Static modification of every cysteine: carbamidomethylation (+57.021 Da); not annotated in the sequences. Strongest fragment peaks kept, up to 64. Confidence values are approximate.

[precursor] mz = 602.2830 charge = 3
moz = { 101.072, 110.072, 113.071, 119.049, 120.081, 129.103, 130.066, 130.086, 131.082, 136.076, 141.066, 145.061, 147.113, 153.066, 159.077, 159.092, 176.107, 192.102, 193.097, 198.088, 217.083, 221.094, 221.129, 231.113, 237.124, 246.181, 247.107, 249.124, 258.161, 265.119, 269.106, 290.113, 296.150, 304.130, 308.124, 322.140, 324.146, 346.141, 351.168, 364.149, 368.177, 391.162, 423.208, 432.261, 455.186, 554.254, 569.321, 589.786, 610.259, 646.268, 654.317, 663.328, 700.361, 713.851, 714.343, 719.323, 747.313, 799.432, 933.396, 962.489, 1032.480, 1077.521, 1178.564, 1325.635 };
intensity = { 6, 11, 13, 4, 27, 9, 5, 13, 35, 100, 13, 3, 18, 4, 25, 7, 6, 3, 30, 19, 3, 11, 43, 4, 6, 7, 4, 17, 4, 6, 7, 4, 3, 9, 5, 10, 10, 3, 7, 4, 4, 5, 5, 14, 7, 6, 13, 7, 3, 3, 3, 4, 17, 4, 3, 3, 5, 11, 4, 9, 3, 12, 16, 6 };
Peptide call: ASGYTFTS(fo)YVMHWVK [90%]
Formula: C85H117N19O23S
Monoisotopic mass: 1803.8290 Da
Precursor mass error: -1.0 ppm
Explained intensity: 88%
Backbone bonds with an ion: 12 of 14
Measured neutral mass: 1803.827 Da
Residues whose order the peaks leave open: A1-S2, G3-Y4
Fragment matches: 110.072 immonium H; 120.081 immonium F; 129.103 y(1)-18; 130.086 y(1)-17; 131.082 a(2); 136.076 immonium Y; 141.066 b(2)-18; 145.061 int. SG; 147.113 y(1); 159.077 b(2); 159.092 immonium W; 193.097 int. GY-28; 198.088 b(3)-18; 217.083 int. TS(fo); 221.094 int. GY; 221.129 int. TF-28; 231.113 int. TF-18; 237.124 int. YT-28; 246.181 y(2); 247.107 int. YT-18; 249.124 int. TF; 265.119 int. YT; 269.106 int. MH; 290.113 int. SGY-18; 296.150 int. HW-28; 304.130 int. GYT-18; 308.124 int. SGY; 322.140 int. GYT; 324.146 int. HW; 346.141 int. FTS(fo)-18; 364.149 int. FTS(fo); 368.177 int. VMH; 432.261 y(3); 455.186 int. MHW; 554.254 int. VMHW; 569.321 y(4); 589.786 y(9)^2; 654.317 y(10)-18^2; 663.328 y(10)^2; 700.361 y(5); 713.851 y(11)^2; 799.432 y(6); 962.489 y(7); 1077.521 y(8); 1178.564 y(9); 1325.635 y(10)

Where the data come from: Proteolysis: trypsin. Setup: Q Exactive HF, HCD.